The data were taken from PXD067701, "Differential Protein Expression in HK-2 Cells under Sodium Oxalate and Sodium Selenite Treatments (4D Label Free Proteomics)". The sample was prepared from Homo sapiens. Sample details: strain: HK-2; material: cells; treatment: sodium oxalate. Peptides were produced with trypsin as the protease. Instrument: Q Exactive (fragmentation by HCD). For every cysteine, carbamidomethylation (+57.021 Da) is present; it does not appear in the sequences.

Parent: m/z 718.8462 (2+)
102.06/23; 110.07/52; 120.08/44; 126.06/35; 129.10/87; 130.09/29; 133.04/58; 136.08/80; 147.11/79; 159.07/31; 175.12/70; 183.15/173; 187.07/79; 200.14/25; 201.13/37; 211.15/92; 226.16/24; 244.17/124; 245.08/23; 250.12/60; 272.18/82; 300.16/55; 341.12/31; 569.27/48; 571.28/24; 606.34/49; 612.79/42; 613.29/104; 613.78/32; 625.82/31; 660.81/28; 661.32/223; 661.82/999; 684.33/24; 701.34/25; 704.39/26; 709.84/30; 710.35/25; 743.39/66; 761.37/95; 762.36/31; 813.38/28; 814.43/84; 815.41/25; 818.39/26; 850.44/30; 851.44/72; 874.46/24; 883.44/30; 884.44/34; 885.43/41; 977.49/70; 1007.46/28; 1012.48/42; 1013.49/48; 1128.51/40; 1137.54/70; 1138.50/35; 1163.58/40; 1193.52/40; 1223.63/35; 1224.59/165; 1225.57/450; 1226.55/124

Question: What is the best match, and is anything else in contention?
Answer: DALCYAHTFNPK
Assignment confidence: firm

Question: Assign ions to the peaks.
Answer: y11++ 661.32; y2+ 244.17; y1-H2O+ 129.10; y7+ 814.43; Y immonium 136.08; b2+ 187.07; y1+ 147.11; y9+ 1137.54; y8+ 977.49; y6+ 743.39; C(cam) immonium 133.04; b3+ 300.16; H immonium 110.07; y5+ 606.34; y9++ 569.27; F immonium 120.08; b10+ 1193.52; a2+ 159.07; y10++ 625.82; precursor-H2O++ 709.84; y1-NH3+ 130.09; y2-H2O+ 226.16

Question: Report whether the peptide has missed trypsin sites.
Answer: It has none.

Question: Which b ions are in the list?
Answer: b2, b3 and b10.

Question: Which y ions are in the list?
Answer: y1, y2, y5, y6, y7, y8, y9, y10 and y11.